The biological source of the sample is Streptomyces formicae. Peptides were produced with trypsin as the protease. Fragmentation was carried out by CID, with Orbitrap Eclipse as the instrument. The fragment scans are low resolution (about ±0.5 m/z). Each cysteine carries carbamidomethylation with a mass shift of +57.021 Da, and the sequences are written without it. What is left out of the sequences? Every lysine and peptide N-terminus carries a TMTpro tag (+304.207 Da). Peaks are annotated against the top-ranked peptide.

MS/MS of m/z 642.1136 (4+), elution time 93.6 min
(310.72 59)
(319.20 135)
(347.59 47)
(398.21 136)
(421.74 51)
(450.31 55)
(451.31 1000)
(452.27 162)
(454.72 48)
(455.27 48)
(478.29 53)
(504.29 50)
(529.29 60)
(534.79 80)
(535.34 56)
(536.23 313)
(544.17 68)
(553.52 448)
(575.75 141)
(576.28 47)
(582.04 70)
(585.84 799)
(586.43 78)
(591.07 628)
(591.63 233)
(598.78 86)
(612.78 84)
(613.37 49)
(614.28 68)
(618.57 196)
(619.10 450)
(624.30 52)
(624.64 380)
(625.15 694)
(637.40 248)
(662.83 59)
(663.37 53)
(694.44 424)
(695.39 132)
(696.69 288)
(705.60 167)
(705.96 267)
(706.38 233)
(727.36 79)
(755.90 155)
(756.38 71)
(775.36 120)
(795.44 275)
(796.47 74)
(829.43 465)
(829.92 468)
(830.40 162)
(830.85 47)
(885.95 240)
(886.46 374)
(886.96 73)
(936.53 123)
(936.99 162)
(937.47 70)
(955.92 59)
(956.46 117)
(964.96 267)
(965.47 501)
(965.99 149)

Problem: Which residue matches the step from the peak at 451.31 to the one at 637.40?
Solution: Between the peaks lies a gap of 186.09, matching tryptophan (W), for which the residue mass is 186.08.

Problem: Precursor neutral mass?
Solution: (m/z − 1.00728) × 4 = 2564.425 Da.

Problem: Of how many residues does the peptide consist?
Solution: Peptide length = 17 residues.

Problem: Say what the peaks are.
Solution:
  319.20 y2^2+
  398.21 y4^2+
  421.74 b5^2+
  451.31 y1
  452.27 y1 M+1
  478.29 b6^2+
  529.29 b2
  534.79 b7^2+
  598.78 b8^2+
  624.30 b3-H2O
  637.40 y2
  662.83 b9^2+
  694.44 y3
  727.36 b10^2+
  755.90 b11^2+
  795.44 y4
  796.47 y4 M+1
  829.92 b12^2+
  886.46 b13^2+
  936.99 b14^2+
  965.47 b15^2+

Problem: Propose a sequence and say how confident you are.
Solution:
1. SHIAEILQQEGFITGWK: 0.99

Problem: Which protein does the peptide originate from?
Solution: Small ribosomal subunit protein uS8 (rpsH, A0ABY3WJI4), residues 34 to 50.